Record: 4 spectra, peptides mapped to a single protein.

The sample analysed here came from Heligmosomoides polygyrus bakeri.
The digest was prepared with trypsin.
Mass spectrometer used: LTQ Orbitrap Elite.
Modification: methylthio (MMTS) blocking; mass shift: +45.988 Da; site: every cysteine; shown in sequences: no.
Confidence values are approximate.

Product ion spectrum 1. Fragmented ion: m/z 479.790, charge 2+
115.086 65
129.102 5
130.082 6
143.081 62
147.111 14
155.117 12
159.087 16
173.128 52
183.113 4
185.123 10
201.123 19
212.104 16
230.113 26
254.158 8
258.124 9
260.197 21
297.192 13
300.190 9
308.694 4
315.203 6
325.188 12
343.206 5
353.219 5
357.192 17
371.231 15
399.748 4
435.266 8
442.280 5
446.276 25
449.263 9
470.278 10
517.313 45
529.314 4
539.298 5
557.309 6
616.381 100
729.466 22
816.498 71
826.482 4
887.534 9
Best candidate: AASIVAWLK
Est. probability: 0.99
Fragment annotation:
- a2, 115.086
- y1-H2O, 129.102
- b2, 143.081
- y1, 147.111
- int(SI-CO), 173.128
- int(SI-H2O), 183.113
- int(SI), 201.123
- b3-H2O, 212.104
- b3, 230.113
- int(AW), 258.124
- y2, 260.197
- int(SIV), 300.190
- y5 2+, 308.694
- b4-H2O, 325.188
- int(VAW), 357.192
- int(ASIV), 371.231
- y7-H2O 2+, 399.748
- y8-H2O 2+, 435.266
- y3, 446.276
- int(IVAW), 470.278
- y4, 517.313
- y5, 616.381
- y6, 729.466
- y7, 816.498
- y8, 887.534

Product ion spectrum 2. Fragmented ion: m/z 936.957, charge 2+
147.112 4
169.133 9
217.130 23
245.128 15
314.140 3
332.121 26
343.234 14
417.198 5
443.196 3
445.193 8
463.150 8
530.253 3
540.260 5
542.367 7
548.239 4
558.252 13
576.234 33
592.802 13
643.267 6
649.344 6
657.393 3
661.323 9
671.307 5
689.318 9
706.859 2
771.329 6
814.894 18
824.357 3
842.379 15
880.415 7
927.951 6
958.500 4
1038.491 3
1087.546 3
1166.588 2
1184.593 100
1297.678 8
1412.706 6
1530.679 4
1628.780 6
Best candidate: LMSEDIPEDWDKAPVK
Est. probability: 0.99
Fragment annotation:
- y1, 147.112
- y3, 343.234
- b4-H2O, 443.196
- int(SEDI), 445.193
- int(MSED), 463.150
- y5, 542.367
- a5, 548.239
- b5, 576.234
- y10 2+, 592.802
- y11 2+, 649.344
- y6, 657.393
- a6, 661.323
- b6-H2O, 671.307
- b6, 689.318
- y12 2+, 706.859
- int(PEDWDK), 771.329
- y14 2+, 814.894
- y15 2+, 880.415
- parent-H2O 2+, 927.951
- y8, 958.500
- y9, 1087.546
- y10-H2O, 1166.588
- y10, 1184.593
- y11, 1297.678
- y12, 1412.706
- b13, 1530.679
- y14, 1628.780

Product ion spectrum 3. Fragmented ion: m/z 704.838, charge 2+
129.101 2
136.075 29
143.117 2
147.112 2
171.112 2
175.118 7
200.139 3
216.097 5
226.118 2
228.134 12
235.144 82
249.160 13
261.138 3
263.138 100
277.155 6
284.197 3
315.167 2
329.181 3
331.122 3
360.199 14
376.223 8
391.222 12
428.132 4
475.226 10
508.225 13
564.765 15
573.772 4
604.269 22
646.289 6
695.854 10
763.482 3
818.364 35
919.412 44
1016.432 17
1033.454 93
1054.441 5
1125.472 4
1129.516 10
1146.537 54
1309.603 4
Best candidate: VYINTDVEDNAR
Est. probability: 0.99
Fragment annotation:
- imm Y, 136.075
- y1, 175.118
- int(IN-CO), 200.139
- int(NT), 216.097
- int(IN), 228.134
- a2, 235.144
- int(YI-CO), 249.160
- b2, 263.138
- int(YI), 277.155
- int(INT), 329.181
- int(NTD), 331.122
- y3, 360.199
- b3, 376.223
- y4, 475.226
- y9-H2O 2+, 508.225
- y10-H2O 2+, 564.765
- y10 2+, 573.772
- y5, 604.269
- y7, 818.364
- y8, 919.412
- y9-NH3, 1016.432
- y9, 1033.454
- y10-NH3, 1129.516
- y10, 1146.537
- y11, 1309.603

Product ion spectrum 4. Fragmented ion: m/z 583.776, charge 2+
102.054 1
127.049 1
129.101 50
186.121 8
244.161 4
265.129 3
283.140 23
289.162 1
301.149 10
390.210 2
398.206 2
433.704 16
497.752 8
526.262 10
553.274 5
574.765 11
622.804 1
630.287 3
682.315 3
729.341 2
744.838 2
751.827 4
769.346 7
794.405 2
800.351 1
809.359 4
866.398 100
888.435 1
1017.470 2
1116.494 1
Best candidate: N[Deamidated]GKPSEYTGGR
Est. probability: 0.99
Fragment annotation:
- imm E, 102.054
- b3-H2O, 283.140
- y3, 289.162
- b3, 301.149
- y4, 390.210
- b4, 398.206
- y8 2+, 433.704
- y9 2+, 497.752
- y10 2+, 526.262
- y5, 553.274
- parent-H2O 2+, 574.765
- y6, 682.315
- y7, 769.346
- y8, 866.398

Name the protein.
protein disulfide-isomerase (HPBE_LOCUS6202, A0A183FHF8).

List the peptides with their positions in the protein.
NGKPSEYTGGR (106-116), AASIVAWLK (118-126), VYINTDVEDNAR (325-336), LMSEDIPEDWDKAPVK (391-406).

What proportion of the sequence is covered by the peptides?
Sequence coverage: 48/533 residues, 9%.